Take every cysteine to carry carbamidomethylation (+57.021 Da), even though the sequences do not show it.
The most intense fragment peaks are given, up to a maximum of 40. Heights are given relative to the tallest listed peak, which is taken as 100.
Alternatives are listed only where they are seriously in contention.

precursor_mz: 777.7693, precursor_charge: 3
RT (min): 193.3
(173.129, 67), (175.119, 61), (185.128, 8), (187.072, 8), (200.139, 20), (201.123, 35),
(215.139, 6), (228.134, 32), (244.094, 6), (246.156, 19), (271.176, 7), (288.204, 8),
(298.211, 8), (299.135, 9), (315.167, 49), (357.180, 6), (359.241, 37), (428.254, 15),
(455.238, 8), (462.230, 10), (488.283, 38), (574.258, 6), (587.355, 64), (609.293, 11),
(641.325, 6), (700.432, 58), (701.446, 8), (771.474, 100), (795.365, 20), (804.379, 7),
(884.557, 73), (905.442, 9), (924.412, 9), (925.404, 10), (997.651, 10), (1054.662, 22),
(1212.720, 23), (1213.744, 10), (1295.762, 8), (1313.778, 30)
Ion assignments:
175.119: y1
288.204: y2
359.241: y3
488.283: y4
587.355: y5
700.432: y6
771.474: y7
884.557: y8
997.651: y9
1054.662: y10
1212.720: y12
1313.778: y13
201.123: b2
315.167: b3
428.254: b4
905.442: b8
271.176: y2-NH3
1295.762: y13-H2O
173.129: a2
185.128: int LA
200.139: int LN-CO
215.139: int IT
228.134: int LN
298.211: int ILA
357.180: int NIE
Candidate sequences:
#1 SLNIESNFITGTGILALVEALR (confident, 99%)
Mods: none; Elemental formula: C104H175N27O33; Calculated monoisotopic mass: 2330.2846 Da; Share of listed intensity explained: 84%; Cleavages seen: 16 of 21; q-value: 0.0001; Species: Felis catus; Precursor neutral mass: 2330.286 Da

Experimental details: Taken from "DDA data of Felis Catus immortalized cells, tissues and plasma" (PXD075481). The sample derives from Felis catus. The sample: material: brain tissue; health: healthy. Peptides were produced with trypsin as the protease. MS2 spectra: HCD, acquired on Q Exactive HF.